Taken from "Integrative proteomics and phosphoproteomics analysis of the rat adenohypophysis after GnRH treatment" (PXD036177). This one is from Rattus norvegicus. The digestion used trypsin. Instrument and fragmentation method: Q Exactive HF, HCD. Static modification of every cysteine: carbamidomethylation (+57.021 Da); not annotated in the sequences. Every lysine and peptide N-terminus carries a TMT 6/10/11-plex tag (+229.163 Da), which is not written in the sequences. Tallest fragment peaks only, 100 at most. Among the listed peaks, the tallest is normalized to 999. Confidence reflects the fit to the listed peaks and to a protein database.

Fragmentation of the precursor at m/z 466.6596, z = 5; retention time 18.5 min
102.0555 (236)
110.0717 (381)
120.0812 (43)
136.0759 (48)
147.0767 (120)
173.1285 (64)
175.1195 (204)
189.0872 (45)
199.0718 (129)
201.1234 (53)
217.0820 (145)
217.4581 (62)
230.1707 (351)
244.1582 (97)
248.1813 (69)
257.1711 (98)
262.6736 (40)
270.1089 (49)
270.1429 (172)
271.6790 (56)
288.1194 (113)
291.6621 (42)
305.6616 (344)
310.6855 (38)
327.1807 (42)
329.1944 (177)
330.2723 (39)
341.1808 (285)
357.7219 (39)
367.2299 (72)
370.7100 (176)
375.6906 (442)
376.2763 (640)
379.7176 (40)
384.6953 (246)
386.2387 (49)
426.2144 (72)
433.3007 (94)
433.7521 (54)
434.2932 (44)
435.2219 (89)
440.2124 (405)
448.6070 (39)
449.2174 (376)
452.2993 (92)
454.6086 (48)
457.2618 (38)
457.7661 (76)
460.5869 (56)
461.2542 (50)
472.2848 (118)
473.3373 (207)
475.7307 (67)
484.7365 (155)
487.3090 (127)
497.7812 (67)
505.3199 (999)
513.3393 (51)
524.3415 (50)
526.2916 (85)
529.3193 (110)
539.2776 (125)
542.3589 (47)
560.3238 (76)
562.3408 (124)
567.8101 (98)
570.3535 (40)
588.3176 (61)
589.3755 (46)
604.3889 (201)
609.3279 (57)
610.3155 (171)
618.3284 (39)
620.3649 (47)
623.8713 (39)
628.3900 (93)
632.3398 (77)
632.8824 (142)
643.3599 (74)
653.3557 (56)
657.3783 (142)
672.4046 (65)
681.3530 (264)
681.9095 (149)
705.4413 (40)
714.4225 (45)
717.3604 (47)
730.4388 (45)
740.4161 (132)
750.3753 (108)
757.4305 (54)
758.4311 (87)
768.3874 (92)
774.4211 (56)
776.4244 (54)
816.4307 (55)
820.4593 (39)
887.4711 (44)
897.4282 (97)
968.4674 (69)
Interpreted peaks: 376.2763 y1, 505.3199 y2, 604.3889 y3, 705.4413 y4, 820.4593 y5, 632.8824 y7++, 454.6086 y8+++, 367.2299 b1, 539.2776 b3, 270.1429 b3++, 610.3155 b4, 305.6616 b4++, 681.3530 b5, 341.1808 b5++, 768.3874 b6, 384.6953 b6++, 897.4282 b7, 449.2174 b7++, 968.4674 b8, 484.7365 b8++, 487.3090 y2-H2O, 244.1582 y2-H2O++, 623.8713 y7-H2O++, 672.4046 y8-H2O++, 750.3753 b6-H2O, 375.6906 b6-H2O++, 440.2124 b7-H2O++, 475.7307 b8-H2O++, 653.3557 a5, 173.1285 int TV-CO, 189.0872 int SE-CO, 199.0718 int SE-H2O, 201.1234 int TV, 217.0820 int SE, 270.1089 int ASE-H2O, 288.1194 int ASE, 560.3238 int SKD, 657.3783 int PSKD, 758.4311 int PSKDT, 102.0555 immonium E, 110.0717 immonium H, 230.1707 whole tag
ID: HGDAASEAPSKDTVEK
Reliability: confident
Next best: none close
Molecular formula: C91[13C]12H168N23[15N]3O34 | Theoretical neutral mass: 2328.2530 Da | Bonds covered: 13 of 15 | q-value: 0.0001 | Protein: Chromogranin-A (Chga, P10354) | Protein's organism: Rattus norvegicus | Residues the ladder does not order: G2-D3, S10-K11